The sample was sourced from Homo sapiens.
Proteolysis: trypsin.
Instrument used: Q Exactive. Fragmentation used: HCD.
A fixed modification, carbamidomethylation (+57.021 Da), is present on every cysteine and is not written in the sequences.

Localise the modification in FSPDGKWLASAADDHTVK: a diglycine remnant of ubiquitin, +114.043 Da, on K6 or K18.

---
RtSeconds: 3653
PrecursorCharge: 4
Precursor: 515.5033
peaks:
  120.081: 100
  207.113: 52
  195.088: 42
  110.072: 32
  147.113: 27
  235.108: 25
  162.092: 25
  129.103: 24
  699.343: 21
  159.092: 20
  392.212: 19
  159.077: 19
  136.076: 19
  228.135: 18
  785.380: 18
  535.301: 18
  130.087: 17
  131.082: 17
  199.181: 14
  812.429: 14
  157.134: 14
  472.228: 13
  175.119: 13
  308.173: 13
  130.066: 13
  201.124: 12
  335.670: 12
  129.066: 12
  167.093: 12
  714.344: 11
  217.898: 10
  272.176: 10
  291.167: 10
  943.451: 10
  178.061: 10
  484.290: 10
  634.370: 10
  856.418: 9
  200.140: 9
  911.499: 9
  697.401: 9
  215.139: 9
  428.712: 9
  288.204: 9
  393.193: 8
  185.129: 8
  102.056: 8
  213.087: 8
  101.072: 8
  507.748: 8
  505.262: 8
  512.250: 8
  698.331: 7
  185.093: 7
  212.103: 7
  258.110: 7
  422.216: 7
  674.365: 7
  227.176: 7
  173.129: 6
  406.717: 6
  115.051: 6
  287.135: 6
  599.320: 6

Looking at y(1) at 147.113, y(9)++ at 472.228 and y(7) at 785.380, the match is with K6, not with K18. With the modification at K6, the peptide reads FSPDGK(+114.04)WLASAADDHTVK.

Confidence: 99%
Peak annotations: 147.113 = y(1) +K; 484.290 = y(4) +HTV; 599.320 = y(5) +D; 714.344 = y(6) +D; 785.380 = y(7) +A; 393.193 = y(7)++; 856.418 = y(8) +A; 428.712 = y(8)++; 943.451 = y(9) +S; 472.228 = y(9)++; 507.748 = y(10)++ +A; 235.108 = b(2) +FS; 129.103 = y(1)-H2O; 130.087 = y(1)-NH3; 207.113 = a(2); 258.110 = internal-AAD; 512.250 = internal-PDGK(+114.04); 698.331 = internal-PDGK(+114.04)W; 110.072 = imm(H); 120.081 = imm(F); 159.092 = imm(W)